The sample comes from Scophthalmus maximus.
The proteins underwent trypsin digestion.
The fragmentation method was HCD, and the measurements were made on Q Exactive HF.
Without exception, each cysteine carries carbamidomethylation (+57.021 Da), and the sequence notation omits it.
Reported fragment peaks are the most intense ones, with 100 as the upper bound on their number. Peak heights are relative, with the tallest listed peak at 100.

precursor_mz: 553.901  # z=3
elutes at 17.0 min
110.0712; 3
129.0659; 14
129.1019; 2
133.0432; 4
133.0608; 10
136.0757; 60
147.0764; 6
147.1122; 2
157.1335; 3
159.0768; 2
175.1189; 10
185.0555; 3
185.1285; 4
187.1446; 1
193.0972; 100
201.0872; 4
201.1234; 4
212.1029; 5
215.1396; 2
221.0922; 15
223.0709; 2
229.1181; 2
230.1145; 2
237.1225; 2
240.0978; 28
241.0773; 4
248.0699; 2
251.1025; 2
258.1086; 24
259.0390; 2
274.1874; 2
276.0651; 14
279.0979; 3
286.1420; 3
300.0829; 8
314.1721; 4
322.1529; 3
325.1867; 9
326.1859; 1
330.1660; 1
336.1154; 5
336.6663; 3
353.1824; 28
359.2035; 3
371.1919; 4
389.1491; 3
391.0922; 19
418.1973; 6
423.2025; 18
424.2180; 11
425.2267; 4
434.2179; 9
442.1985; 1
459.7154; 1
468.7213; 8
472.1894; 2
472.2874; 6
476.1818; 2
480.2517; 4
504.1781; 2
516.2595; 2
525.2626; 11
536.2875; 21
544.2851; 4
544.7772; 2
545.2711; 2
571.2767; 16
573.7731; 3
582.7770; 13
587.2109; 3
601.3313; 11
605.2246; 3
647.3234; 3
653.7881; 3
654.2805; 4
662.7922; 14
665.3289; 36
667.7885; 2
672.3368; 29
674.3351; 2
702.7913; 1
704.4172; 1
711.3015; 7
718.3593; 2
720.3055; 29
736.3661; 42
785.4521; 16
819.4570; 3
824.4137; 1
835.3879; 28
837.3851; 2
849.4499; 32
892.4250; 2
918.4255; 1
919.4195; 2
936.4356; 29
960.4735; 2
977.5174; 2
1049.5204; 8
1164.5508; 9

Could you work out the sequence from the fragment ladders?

The precursor appears at m/z 553.901 with charge 3+; its neutral mass is 1658.681 Da.

The y ladder begins at 19.018 (water plus a proton) and is read from the C-terminus:
y1 175.1189: +156.1011 = R
y2 274.1874: +99.0685 = V
y3 434.2179: +160.0305 = C(+57.02)
y4 571.2767: +137.0588 = H
y6 835.3879: +264.1112 = a gap, perhaps T + Y
y7 936.4356: +101.0477 = T
y8 1049.5204: +113.0848 = L/I
y9 1164.5508: +115.0304 = D
From the last y ion to the whole peptide (MH+): 495.14 = unidentified residues

The b ladder begins at 1.007 (a proton) and is read from the N-terminus:
b2 221.0922: +220.0849 = a gap, perhaps G + Y
b3 336.1154: +115.0232 = D

From b 336.1154, y 1164.5508 and the neutral mass: 160.03 = C(+57.02)

Putting the steps together: [220.0849]DCDLT[264.1112]HCVR. This is not a full sequence. L = Leu or Ile.

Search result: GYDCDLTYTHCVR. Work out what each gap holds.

The gap of 220.0849 is GY, calculated 220.085.
The gap of 264.1112 is YT, calculated 264.111.
Its calculated mass is 1658.682 Da, and the precursor gives 1658.681.

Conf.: 99%
Peaks accounted for:
y1 175.1189
y2 274.1874
y3 434.2179
y4 571.2767
y4^2+ 286.1420
y5^2+ 336.6663
y6 835.3879
y6^2+ 418.1973
y7 936.4356
y7^2+ 468.7213
y8 1049.5204
y8^2+ 525.2626
y9 1164.5508
y9^2+ 582.7770
y10^2+ 662.7922
y10^3+ 442.1985
y11^2+ 720.3055
b2 221.0922
b3 336.1154
y7-H2O 918.4255
y7-H2O^2+ 459.7154
y8-H2O^2+ 516.2595
y9-H2O^2+ 573.7731
y10-H2O^2+ 653.7881
y10-NH3^2+ 654.2805
y11-H2O^2+ 711.3015
a2 193.0972
int(LT-CO) 187.1446
int(DL-CO) 201.1234
int(LT) 215.1396
int(DL) 229.1181
int(DC-CO) 248.0699
int(YD-CO) 251.1025
int(DC) 276.0651
int(YD) 279.0979
int(DLT) 330.1660
int(CDL) 389.1491
int(DCD) 391.0922
int(DCDL) 504.1781
immonium H 110.0712
immonium C(cam) 133.0432
immonium Y 136.0757